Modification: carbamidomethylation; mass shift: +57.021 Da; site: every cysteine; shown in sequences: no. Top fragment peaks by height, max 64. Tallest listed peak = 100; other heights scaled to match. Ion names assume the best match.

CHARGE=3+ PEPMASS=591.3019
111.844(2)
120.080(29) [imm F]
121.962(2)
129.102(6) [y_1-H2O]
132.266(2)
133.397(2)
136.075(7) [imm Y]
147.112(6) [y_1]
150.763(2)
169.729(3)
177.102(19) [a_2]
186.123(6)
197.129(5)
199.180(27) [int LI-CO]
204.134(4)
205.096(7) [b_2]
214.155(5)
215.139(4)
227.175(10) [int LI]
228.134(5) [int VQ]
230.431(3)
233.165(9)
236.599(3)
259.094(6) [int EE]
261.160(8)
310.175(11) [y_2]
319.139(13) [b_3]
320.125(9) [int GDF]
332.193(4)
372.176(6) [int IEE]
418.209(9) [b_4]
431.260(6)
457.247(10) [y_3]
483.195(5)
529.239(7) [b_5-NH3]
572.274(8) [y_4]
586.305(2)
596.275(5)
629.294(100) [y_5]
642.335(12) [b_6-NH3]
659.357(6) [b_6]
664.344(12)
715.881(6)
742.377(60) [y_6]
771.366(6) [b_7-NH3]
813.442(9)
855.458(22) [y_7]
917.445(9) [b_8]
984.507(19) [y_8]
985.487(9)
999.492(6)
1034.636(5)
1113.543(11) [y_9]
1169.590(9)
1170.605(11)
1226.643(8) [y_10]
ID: GFNVQIEELIGDFYK (prob. 99%)
Modified residues: none; Formula: C83H122N18O25; Mass error: +0.6 ppm; Neutral mass: 1770.884 Da; Order not fixed by the main ion series: G1-F2

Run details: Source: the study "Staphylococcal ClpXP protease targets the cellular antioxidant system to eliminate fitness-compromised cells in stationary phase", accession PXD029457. The biological source of the sample is Staphylococcus aureus. Proteolytic enzyme: trypsin. The instrument used was Orbitrap Fusion Lumos.